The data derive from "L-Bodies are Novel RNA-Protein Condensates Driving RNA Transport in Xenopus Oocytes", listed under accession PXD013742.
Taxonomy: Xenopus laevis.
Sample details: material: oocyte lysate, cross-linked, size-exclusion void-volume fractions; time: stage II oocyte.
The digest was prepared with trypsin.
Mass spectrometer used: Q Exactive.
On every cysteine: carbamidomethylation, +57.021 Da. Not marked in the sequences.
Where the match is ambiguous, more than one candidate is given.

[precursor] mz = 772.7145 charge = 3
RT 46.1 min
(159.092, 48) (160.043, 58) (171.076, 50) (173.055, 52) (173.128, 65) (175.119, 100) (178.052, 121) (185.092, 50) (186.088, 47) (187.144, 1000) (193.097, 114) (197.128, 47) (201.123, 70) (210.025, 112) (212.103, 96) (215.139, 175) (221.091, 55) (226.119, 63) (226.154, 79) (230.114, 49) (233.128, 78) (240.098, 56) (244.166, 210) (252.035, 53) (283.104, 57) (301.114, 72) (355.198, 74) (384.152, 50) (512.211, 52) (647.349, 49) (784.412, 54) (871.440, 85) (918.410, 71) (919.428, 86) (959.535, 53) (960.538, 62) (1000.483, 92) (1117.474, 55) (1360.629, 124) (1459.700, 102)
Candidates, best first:
1. TIDGQQTIVSCIESHQFQPK, 90%
Modified residues: only the fixed ones
Formula: C99H158N28O34S
Mass error: +0.0 ppm
Cleavages seen: 8 of 19
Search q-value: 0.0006
Observed mass: 2315.122 Da
Interpreted peaks:
int(DG) 173.055
int(GQ) 186.088
a2 187.144
b2-H2O 197.128
int(QT-H2O) 212.103
b2 215.139
int(QP) 226.119
y2-H2O 226.154
int(QT) 230.114
y2 244.166
int(DGQ) 301.114
y3-NH3 355.198
y5 647.349
y6 784.412
y7 871.440
y8 1000.483
y11 1360.629
y12 1459.700